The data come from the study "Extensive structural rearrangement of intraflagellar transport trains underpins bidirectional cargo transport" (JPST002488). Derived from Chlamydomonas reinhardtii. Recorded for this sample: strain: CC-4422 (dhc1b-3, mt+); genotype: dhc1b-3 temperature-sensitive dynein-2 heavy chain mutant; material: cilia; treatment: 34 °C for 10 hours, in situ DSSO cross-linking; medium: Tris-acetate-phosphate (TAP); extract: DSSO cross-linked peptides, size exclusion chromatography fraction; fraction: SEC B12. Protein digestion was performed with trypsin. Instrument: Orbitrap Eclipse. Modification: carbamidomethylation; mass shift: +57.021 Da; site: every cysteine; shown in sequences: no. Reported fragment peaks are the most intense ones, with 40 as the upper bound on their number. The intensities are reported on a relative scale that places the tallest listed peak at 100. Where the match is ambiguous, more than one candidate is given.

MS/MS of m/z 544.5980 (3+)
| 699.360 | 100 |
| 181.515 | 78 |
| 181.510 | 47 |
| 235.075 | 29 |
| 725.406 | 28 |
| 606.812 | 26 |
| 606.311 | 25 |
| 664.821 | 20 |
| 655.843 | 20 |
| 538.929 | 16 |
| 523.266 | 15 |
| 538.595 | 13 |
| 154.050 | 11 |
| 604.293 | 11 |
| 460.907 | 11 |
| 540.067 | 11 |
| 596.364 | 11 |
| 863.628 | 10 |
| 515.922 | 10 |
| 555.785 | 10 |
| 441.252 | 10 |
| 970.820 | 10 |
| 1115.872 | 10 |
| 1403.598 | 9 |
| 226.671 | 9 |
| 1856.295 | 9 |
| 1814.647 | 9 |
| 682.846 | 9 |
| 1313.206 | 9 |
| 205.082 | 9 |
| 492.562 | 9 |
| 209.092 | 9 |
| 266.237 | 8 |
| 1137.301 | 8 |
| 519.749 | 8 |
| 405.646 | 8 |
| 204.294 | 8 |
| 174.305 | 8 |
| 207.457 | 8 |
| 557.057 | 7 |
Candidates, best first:
* SM(+15.99)SVTNDGVEGVHKR (99%)
PTMs: oxidation on M2; Molecular formula: C65H110N22O25S; Matched intensity: 45%; Cleavages seen: 7 of 14; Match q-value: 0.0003; Protein: Serine/threonine-protein phosphatase (CHLRE_01g050850v5, A0A2K3E839); Organism: Chlamydomonas reinhardtii; Order not fixed by the main ion series: S1-M2, N6-D7, G8-V9, G11-R15
Interpreted peaks:
m/z 235.075: b(2)
m/z 441.252: y(8)^2+
m/z 523.266: precursor-CH4SO^3+
m/z 538.595: precursor-H2O^3+
m/z 538.929: precursor-NH3^3+
m/z 555.785: y(10)^2+
m/z 596.364: y(5)
m/z 606.311: y(11)^2+
m/z 606.812: y(11)^2+ isotope
m/z 655.843: y(12)^2+
m/z 699.360: y(13)^2+
m/z 725.406: y(6)